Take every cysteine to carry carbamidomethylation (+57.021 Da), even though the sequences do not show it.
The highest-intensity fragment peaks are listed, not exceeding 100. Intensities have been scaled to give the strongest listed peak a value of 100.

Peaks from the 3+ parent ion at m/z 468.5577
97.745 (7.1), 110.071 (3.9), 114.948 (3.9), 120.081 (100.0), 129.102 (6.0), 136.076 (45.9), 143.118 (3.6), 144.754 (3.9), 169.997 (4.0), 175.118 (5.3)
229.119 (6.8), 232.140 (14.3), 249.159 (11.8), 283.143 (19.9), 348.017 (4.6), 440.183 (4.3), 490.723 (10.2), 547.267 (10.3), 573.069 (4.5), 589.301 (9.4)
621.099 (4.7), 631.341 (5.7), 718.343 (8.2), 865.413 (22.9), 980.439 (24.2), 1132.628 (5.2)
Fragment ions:
mz,ion
120.081,imm. F
136.076,imm. Y
175.118,y1
229.119,int. ID
232.140,y2
283.143,a2
490.723,y8(2+)
547.267,y9(2+)
589.301,y5
718.343,y6
865.413,y7
980.439,y8
Interpretation: FYIDFENKDGR (prob. 99%)
Elemental formula: C64H90N16O20
Precursor error: -0.3 ppm
Intensity explained: 79%
Cleavages seen: 7 of 10
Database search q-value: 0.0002
Observed mass: 1402.651 Da
Order taken from the database: F1-Y2, N7-D9

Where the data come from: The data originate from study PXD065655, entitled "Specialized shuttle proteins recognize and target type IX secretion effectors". Organism(s): Flavobacterium johnsoniae. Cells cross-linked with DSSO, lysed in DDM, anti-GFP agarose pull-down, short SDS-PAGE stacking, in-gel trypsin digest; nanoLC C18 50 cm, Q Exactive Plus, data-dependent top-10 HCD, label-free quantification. Conditions of this sample: strain: CJ1827 (streptomycin-resistant derivative of ATCC 17061); material: cell lysate; medium: Casitone Yeast Extract (CYE); extract: anti-GFP co-immunoprecipitation after DSSO cross-linking. The protein sample was treated with trypsin for digestion. MS/MS acquired on Q Exactive Plus. Charge deconvolution was applied to those fragments whose charge was readable.